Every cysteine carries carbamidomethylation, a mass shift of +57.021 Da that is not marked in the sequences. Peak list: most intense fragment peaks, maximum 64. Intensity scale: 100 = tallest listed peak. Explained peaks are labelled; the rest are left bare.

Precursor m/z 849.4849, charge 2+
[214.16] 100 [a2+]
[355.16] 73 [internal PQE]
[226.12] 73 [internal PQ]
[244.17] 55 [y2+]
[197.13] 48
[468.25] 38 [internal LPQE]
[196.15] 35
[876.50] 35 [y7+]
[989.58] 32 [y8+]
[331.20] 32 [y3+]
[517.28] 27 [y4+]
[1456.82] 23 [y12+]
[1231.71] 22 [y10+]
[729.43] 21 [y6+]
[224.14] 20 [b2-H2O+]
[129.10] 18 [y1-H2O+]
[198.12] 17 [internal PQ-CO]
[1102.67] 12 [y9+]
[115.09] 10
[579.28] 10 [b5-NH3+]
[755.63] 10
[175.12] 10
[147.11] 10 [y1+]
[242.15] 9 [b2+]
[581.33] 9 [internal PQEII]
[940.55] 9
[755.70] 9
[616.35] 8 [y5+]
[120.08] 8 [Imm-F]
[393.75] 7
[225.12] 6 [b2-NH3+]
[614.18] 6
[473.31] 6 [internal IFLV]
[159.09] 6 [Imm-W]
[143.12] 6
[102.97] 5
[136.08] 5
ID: QLPQEIIFLVWSPK
Certainty: 99%
PTMs: none
Molecular formula: C83H128N18O20
Calculated monoisotopic mass: 1696.9552 Da
Mass error: +0.0 ppm
Bond coverage: 11 of 13
Protein match: Anaphase-promoting complex subunit 4 (ANAPC4, Q9UJX5)
Taxon: Homo sapiens
Measured neutral mass: 1696.955 Da
Residues the ladder does not order: Q1-L2, P3-Q4

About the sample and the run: Conditions of this sample: material: SDS-PAGE gel band of immunoprecipitate; treatment: immunoprecipitation with monoclonal antibody; extract: antibody pull-down, in-gel digest. Proteins were subjected to digestion with trypsin. Spectra were acquired by HCD fragmentation.